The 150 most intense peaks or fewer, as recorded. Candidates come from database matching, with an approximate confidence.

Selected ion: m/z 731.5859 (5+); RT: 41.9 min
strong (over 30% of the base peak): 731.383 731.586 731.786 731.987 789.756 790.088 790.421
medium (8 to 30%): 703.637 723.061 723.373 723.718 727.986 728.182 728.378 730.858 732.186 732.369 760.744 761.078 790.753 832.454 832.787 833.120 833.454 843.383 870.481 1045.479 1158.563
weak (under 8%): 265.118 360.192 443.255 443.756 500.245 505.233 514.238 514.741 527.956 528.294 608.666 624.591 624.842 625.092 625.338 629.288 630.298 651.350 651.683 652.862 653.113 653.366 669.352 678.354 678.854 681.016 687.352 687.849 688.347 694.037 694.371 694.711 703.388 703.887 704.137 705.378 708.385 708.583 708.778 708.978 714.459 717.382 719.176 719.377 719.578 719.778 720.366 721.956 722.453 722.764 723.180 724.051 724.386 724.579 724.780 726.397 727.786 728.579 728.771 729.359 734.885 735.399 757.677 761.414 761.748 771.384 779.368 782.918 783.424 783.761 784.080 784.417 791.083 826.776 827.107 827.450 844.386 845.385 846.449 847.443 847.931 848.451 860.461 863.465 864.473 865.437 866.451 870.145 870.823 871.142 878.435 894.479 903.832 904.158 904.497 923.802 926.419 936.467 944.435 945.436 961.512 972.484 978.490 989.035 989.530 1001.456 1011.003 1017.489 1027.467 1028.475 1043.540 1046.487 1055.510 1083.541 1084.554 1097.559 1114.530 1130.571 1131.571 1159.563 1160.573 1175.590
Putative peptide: DRDLEVDTTLKSLSQQIENIRSPEGSRKNPAR with an M+1 precursor (80%)
Neutral mass: 3652.893 Da (M+1 peak)
Annotation:
443.255: y8^2
443.756: y8^2 M+1
500.245: b4
514.238: b9-H2O^2
514.741: b9-H2O^2 M+1
527.956: y14^3
528.294: y14^3 M+1
608.666: y16^3
629.288: b5
651.350: y17^3
651.683: y17^3 M+1
669.352: y12-NH3^2
678.354: b12-H2O^2
678.854: b12-H2O^2 M+1
687.352: b12^2
687.849: b12^2 M+1
688.347: b12^2 M+2
694.037: y18^3
694.371: y18^3 M+1
694.711: y18^3 M+2
708.385: y31^5
708.583: y31^5 M+1
708.778: y31^5 M+2
708.978: y31^5 M+3
727.786: precursor-H2O^5
727.986: precursor-NH3^5
728.182: precursor-NH3^5 M+1
728.378: precursor-NH3^5 M+2
728.579: precursor-NH3^5 M+3
729.359: b19^3
731.383: precursor^5
731.586: precursor^5 M+1
731.786: precursor^5 M+2
731.987: precursor^5 M+3
734.885: b13-H2O^2
760.744: y20^3
761.078: y20^3 M+1
761.414: y20^3 M+2
761.748: y20^3 M+3
782.918: y14-NH3^2
783.424: y14-NH3^2 M+1
789.756: y21^3
790.088: y21^3 M+1
790.421: y21^3 M+2
790.753: y21^3 M+3
832.454: y22^3
832.787: y22^3 M+1
833.120: y22^3 M+2
833.454: y22^3 M+3
843.383: b7
844.386: b7 M+1
845.385: b7 M+2
847.443: y15-NH3^2
870.145: y23^3
870.481: y23^3 M+1
870.823: y23^3 M+2
903.832: y24^3
926.419: b8-H2O
944.435: b8
945.436: b8 M+1
1017.489: a9
1027.467: b9-H2O
1028.475: b9-H2O M+1
1045.479: b9
1046.487: b9 M+1
1084.554: b19-H2O^2
1130.571: a10
1131.571: a10 M+1
1158.563: b10
1159.563: b10 M+1
1160.573: b10 M+2

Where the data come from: Material from Homo sapiens was analysed. Recorded for this sample: strain: primary adipose-derived stem cells; medium: StemPro E8 serum- and albumin-free medium; time: 24 h preconditioning; method: nanoUPLC C18 reversed phase, Q Exactive Plus, positive mode, label-free. Peptides were generated by digestion with trypsin. The method of fragmentation was HCD.